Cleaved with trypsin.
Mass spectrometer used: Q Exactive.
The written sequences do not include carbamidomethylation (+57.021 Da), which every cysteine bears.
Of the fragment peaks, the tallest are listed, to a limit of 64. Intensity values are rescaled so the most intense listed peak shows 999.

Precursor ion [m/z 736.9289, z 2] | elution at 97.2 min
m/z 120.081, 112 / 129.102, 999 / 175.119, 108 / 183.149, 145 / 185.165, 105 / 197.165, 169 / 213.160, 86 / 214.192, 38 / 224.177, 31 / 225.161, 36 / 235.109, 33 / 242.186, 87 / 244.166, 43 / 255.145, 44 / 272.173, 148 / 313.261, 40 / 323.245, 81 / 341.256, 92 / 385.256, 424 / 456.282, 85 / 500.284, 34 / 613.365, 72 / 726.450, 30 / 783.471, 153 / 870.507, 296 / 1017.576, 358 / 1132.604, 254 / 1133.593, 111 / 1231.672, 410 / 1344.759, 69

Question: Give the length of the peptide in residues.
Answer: The peptide is 13 residues long.

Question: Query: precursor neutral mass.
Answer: 1471.843 Da, where the mass equals 2 times (m/z − 1.00728).

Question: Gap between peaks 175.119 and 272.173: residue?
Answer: Observed 97.054, residue mass 97.053, matched to proline (P).

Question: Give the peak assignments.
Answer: 175.119: y1+, 272.173: y2+, 385.256: y3+, 500.284: y4+, 613.365: y5+, 726.450: y6+, 783.471: y7+, 870.507: y8+, 1017.576: y9+, 1132.604: y10+, 1231.672: y11+, 1344.759: y12+, 242.186: b2+, 341.256: b3+, 456.282: b4+, 255.145: y2-NH3+, 224.177: b2-H2O+, 225.161: b2-NH3+, 323.245: b3-H2O+, 214.192: a2+, 313.261: a3+, 185.165: int IV-CO, 213.160: int IV, 235.109: int FS, 120.081: F immonium

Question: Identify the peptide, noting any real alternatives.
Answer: KIVDFSGLLDLPR
Conf.: 99%

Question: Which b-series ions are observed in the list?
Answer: b2, b3 and b4.

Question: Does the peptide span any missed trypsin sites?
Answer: Missed cleavage count: 1; located after K1.

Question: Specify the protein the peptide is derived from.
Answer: Acetyl-CoA carboxylase ACC1 (TGVEG_221320, B9QH60), residues 1049 to 1061; number of other genes with the same peptide: 1.